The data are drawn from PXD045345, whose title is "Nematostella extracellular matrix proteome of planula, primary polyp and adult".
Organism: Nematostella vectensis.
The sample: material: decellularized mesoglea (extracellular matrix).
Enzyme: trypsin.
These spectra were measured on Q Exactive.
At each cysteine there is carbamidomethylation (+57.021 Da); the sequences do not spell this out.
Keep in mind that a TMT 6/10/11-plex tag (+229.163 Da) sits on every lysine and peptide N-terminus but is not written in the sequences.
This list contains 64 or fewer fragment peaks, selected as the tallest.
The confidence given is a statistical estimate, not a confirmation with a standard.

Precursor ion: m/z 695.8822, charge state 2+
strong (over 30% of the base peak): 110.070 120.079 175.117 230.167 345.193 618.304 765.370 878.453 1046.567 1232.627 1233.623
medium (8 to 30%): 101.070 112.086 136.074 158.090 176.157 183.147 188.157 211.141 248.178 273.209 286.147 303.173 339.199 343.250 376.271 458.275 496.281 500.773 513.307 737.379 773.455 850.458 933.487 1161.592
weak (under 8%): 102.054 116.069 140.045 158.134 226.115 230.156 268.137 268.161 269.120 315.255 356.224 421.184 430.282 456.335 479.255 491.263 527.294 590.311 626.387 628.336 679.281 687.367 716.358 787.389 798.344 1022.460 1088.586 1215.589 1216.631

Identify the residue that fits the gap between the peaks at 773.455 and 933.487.
Measured gap 160.032 versus residue mass 160.031: a match to cysteine (C) with carbamidomethylation.

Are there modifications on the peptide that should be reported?
No modifications to list.

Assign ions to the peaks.
101.070,imm Q
112.086,imm R-NH3
120.079,imm F
158.090,y1-NH3
175.117,y1
183.147,int(LP-CO)
211.141,int(LP)
230.167,cleaved tag
286.147,y2-NH3
303.173,y2
339.199,int(PLQ)
345.193,b1
421.184,int(LCF)
430.282,a2
458.275,b2
496.281,y4-NH3
513.307,y4
590.311,a3
618.304,b3
626.387,y5
687.367,precursor-NH3^2
737.379,a4
765.370,b4
773.455,y6
850.458,a5
878.453,b5
933.487,y7
1046.567,y8
1088.586,b7

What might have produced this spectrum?
DLCFLPLQR (confident, 99%)